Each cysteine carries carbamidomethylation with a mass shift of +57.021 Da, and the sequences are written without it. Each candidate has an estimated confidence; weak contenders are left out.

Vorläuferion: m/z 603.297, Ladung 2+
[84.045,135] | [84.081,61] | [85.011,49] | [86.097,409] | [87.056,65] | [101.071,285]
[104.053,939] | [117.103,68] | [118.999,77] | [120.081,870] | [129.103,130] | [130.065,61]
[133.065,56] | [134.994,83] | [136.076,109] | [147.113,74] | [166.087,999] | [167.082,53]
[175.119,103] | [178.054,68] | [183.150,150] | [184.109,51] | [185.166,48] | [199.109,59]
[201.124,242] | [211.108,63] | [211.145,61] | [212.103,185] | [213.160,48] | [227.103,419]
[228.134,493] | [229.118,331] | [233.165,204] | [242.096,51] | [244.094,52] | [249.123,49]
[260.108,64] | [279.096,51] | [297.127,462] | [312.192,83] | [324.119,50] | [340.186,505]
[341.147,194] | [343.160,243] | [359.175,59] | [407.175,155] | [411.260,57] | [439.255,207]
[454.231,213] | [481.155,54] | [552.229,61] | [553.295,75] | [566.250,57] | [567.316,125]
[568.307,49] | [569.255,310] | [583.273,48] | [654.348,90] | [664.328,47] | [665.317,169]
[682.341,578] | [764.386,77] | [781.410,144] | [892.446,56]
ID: VENPEIVQMF
Match probability: 0.99
Not ruled out: none found
Calculated monoisotopic mass: 1204.5798 Da
Cleavages seen: 7 of 9
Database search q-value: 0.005
Peptide ends: one end was not made by the enzyme
Identified fragments:
84.045 → immonium E-H2O
86.097 → immonium L/I
87.056 → immonium N
101.071 → immonium Q
104.053 → immonium M
120.081 → immonium F
166.087 → y1
184.109 → internal NP-CO
185.166 → internal IV-CO
199.109 → internal PE-CO
201.124 → a2
211.108 → b2-H2O
212.103 → internal NP
213.160 → internal IV
227.103 → internal PE
228.134 → internal VQ
229.118 → b2
244.094 → internal EN
260.108 → internal QM
297.127 → y2
340.186 → internal PEI
341.147 → internal ENP
343.160 → b3
359.175 → internal VQM
407.175 → y3-H2O
439.255 → internal PEIV
454.231 → internal NPEI
552.229 → b5-NH3
567.316 → internal PEIVQ
569.255 → b5
654.348 → a6
664.328 → b6-H2O
665.317 → b6-NH3
682.341 → b6
764.386 → b7-NH3
781.410 → b7
892.446 → b8-NH3

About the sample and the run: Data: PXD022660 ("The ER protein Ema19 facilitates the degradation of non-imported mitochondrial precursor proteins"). Organisms in this study: Chlamydomonas reinhardtii and Saccharomyces cerevisiae. Sample conditions: material: cell lysate; medium: full medium with 2% glucose; extract: GFP-Trap co-immunoprecipitation, on-bead tryptic digest. Peptides were generated by digestion with trypsin. For these measurements the instrument was Q Exactive HF. Processing: isotope clusters collapsed and converted to charge 1; other peaks left as measured.